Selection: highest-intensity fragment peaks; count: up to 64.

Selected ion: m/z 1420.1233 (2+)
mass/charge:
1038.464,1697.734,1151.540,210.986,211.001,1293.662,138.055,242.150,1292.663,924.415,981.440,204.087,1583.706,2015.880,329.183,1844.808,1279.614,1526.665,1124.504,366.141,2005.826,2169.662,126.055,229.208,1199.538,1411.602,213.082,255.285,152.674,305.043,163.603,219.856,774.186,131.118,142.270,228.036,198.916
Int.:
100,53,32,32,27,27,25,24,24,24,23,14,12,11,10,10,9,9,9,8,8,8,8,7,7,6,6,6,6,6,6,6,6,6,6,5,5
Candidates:
1. LQSSSASYGGGFGGGSC(+57.02)QLGGGRGVSTC(+57.02)ST (high)
Molecular formula: C113H179N37O45S2
Theoretical neutral mass: 2838.2297 Da
Mass error: +0.8 ppm
Share of listed intensity explained: 57%
Cleavages seen: 13 of 29
Source protein: Keratin, type I cytoskeletal 13 (KRT13, P13646)
Location: 5-34
Taxon: Homo sapiens
Stretches of unproven order: L1-Q2, S4-Y8, S16-C17, G22-T30
Identified fragments: 1038.464: y11; 1697.734: y18; 1151.540: y12; 242.150: b2; 924.415: y9; 981.440: y10; 1583.706: y16; 2015.880: y22; 329.183: b3; 1844.808: y19; 1279.614: y13; 1526.665: y15; 1124.504: b12-H2O; 1199.538: b13; 1411.602: parent-NH3^2

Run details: The specimen is from Homo sapiens. The sample: material: stimulated saliva; extract: LysC and trypsin digest; method: nano-LC C18 reversed phase, Q Exactive HF, top12 DDA HCD. Fragmentation type: HCD.